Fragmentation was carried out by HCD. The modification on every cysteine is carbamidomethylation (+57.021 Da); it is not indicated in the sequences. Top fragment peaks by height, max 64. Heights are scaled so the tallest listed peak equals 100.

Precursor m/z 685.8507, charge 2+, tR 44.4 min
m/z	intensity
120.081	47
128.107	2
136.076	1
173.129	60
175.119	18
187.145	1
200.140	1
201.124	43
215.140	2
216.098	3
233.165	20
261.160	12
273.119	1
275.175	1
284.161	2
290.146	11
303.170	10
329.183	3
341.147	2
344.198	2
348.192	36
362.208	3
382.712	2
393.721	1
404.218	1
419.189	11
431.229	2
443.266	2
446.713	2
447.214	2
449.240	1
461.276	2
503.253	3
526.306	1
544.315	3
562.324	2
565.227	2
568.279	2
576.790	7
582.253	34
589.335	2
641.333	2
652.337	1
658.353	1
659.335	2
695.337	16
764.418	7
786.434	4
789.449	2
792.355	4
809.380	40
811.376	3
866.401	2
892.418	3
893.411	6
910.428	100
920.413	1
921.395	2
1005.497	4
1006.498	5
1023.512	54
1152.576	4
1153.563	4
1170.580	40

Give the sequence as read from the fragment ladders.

Neutral mass 1369.687 Da (precursor m/z 685.8507, 2+).

From the C-terminus, the y series, with water plus one proton (19.018) as its origin:
y1 175.119: +156.101 = R
y2 290.146: +115.027 = D
y3 419.189: +129.043 = E
y4 582.253: +163.064 = Y
y5 695.337: +113.084 = L/I
y6 809.380: +114.043 = N
y7 910.428: +101.048 = T
y8 1023.512: +113.084 = L/I
y9 1170.580: +147.068 = F
Taking the last y ion from MH+ leaves 200.11 = possibly L/I + S, or T + V

Beginning at a proton (1.007), read the b ions from the N-terminus:
b2 201.124: +200.117 = possibly L/I + S, or T + V
b3 348.192: +147.068 = F
b4 461.276: +113.084 = L/I
b5 562.324: +101.048 = T
b7 789.449: +227.125 = possibly A + R, or L/I + N, or Q + V

Reading, N- to C-terminus: [gap 200.117]FLTNLYEDR (unresolved stretches are given as masses). Read L as L or I.

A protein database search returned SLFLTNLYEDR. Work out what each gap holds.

Gap 200.117 -> SL (200.116)
Its calculated mass is 1369.688 Da, and the precursor gives 1369.687.

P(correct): 99%
Ions assigned: {"imm. F": 120.08, "imm. Y": 136.08, "a2": 173.13, "y1": 175.12, "internal LT-28": 187.15, "b2": 201.12, "internal LT": 215.14, "internal TN": 216.10, "internal LF-28": 233.17, "internal LF": 261.16, "y2-17": 273.12, "y2": 290.15, "internal LTN": 329.18, "internal FLT-18": 344.20, "b3": 348.19, "internal FLT": 362.21, "y3": 419.19, "b4-18": 443.27, "y7-18^2": 446.71, "b4": 461.28, "y8-18^2": 503.25, "b5-18": 544.32, "b5": 562.32, "y4-17": 565.23, "y9-18^2": 576.79, "y4": 582.25, "b6-18": 658.35, "b6-17": 659.34, "y5": 695.34, "b7": 789.45, "y6-17": 792.36, "y6": 809.38, "y7-18": 892.42, "y7": 910.43, "y8-18": 1005.50, "y8-18 isotope": 1006.50, "y8": 1023.51, "y9-18": 1152.58, "y9-17": 1153.56, "y9": 1170.58}